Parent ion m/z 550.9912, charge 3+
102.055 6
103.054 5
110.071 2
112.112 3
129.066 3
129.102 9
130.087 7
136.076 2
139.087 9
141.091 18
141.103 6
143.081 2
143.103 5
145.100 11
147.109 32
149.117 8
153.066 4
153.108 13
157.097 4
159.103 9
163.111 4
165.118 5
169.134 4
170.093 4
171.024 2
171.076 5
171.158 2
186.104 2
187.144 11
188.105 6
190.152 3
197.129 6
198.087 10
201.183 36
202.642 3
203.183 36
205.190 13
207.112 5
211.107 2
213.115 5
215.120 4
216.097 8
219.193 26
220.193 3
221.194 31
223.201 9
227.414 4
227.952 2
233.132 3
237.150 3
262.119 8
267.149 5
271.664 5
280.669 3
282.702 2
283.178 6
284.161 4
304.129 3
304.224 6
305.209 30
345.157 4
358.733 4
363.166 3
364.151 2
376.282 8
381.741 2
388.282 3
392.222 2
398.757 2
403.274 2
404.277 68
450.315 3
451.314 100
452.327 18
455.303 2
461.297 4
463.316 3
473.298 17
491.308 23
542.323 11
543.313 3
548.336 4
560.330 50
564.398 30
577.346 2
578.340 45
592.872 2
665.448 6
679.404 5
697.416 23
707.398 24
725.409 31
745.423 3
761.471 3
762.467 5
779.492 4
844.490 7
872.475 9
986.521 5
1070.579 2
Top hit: (itraq8)-VSSFFNTLK(itraq8) (confidence 0.99)
Chemical formula: C63[13C]14H123N17[15N]2O20
Calculated monoisotopic mass: 1649.9602 Da
Share of listed intensity explained: 49%
Bond coverage: 8 of 8
Observed mass: 1649.952 Da
Order not fixed by the main ion series: none
Fragment assignments: 198.087: internal NT-H2O, 216.097: internal NT, 282.702: y2^2+, 305.209: tag ion, 363.166: internal FNT, 376.282: a1, 404.277: b1, 451.314: y1, 463.316: a2, 473.298: b2-H2O, 491.308: b2, 560.330: b3-H2O, 564.398: y2, 578.340: b3, 665.448: y3, 697.416: a4, 707.398: b4-H2O, 725.409: b4, 761.471: y4-H2O, 762.467: y4-NH3, 779.492: y4, 872.475: b5, 986.521: b6

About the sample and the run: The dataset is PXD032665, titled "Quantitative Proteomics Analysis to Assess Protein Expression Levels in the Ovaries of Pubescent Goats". Origin (species): Capra hircus. Recorded for this sample: strain: Anhui white goat; material: ovary; itraq mix: prepubertal and pubertal ovaries. Protein cleavage by trypsin. Recorded on Q Exactive HF.